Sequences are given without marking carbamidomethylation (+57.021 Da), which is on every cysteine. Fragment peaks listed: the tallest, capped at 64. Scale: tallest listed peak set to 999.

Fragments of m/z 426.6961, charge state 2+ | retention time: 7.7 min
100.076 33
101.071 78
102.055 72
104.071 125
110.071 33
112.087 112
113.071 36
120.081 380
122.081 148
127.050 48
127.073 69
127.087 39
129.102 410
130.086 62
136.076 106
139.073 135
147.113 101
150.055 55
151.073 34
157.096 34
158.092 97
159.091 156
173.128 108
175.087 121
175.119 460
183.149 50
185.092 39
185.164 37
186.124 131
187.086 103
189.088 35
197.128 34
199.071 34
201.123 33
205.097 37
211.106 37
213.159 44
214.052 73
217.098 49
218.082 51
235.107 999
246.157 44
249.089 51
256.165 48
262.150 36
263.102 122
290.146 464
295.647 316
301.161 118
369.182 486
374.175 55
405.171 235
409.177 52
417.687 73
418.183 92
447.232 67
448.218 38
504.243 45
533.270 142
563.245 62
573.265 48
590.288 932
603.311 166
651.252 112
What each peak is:
175.119  y_1 +R
290.146  y_2 +D
405.171  y_3 +D
533.270  y_4 +K
590.288  y_5 +G
295.647  y_5 2+
369.182  y_6 2+ +F
263.102  b_2 +DF
448.218  b_4 +GK
563.245  b_5 +D
158.092  y_1-NH3
573.265  y_5-NH3
235.107  a_2
417.687  p-H2O 2+
418.183  p-NH3 2+
186.124  GK internal
205.097  FG internal
112.087  immonium R-NH3
120.081  immonium F
Peptide: DFGKDDR (near certain, 99%)
Formula: C35H53N11O14
Theoretical neutral mass: 851.3773 Da
Share of listed intensity explained: 60%
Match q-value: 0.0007
Precursor neutral mass: 851.378 Da
Stretches of unproven order: none

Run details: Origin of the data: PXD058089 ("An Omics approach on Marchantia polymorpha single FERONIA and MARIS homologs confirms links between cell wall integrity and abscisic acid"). Origin (species): Marchantia polymorpha. Sample conditions: run type: fraction series; material: thallus with rhizoids; pooled conditions: Tak-1, Tak-2, Mpfer-1, Mpmri-1; extract: strong cation exchange fractionation; fraction: SCX fraction 6. Digestion was done with trypsin. Fragmentation: HCD; instrument: Q Exactive Plus.